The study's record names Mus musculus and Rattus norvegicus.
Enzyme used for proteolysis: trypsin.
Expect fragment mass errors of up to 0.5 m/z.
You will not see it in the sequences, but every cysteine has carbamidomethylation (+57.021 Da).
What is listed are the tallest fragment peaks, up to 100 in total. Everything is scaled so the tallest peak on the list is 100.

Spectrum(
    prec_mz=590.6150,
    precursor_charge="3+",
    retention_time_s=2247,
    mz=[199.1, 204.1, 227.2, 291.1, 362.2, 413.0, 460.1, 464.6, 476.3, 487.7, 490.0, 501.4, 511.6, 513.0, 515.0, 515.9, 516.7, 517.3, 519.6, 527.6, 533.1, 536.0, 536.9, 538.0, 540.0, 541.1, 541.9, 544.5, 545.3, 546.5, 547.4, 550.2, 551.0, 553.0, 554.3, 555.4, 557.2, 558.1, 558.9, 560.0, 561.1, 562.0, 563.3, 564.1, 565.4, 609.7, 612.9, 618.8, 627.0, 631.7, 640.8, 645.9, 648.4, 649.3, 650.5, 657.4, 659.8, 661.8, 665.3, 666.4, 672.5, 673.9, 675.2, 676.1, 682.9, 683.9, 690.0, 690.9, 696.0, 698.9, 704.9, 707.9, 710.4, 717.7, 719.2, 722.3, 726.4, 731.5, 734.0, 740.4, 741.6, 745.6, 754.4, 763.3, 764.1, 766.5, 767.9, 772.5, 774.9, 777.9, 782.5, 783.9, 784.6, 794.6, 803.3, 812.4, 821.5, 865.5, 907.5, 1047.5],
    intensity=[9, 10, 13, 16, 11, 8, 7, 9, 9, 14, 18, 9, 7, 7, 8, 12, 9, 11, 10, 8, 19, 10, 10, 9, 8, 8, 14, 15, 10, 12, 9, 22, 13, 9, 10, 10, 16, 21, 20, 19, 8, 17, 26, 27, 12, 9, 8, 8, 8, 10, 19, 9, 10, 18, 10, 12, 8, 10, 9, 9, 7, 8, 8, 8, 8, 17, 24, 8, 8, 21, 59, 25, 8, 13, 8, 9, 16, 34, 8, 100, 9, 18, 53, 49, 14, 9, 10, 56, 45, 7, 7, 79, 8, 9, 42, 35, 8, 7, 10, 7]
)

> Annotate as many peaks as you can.
204.1,y(2) +GQ
291.1,y(3) +S
362.2,y(4) +A
557.2,y(11)^2+
707.9,y(14)^2+ +GED
772.5,y(15)^2+ +E
227.2,b(2) +LL
657.4,b(6)
865.5,b(8) +AH
640.8,b(12)^2+
704.9,b(13)^2+ +Q
740.4,b(14)^2+ +A
783.9,b(15)^2+ +S
812.4,b(16)^2+ +G
1047.5,b(10)-H2O
696.0,b(13)-H2O^2+
731.5,b(14)-H2O^2+
774.9,b(15)-H2O^2+
803.3,b(16)-H2O^2+
199.1,a(2)
490.0,b(9)^2+ or y(5)

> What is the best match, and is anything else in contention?
LLEGEDAHLSSQQASGQ
How sure: high, 99%

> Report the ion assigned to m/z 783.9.
m/z 783.9 corresponds to b(15)^2+, i.e. the first 15 residues (LLEGEDAHLSSQQAS), charge 2+.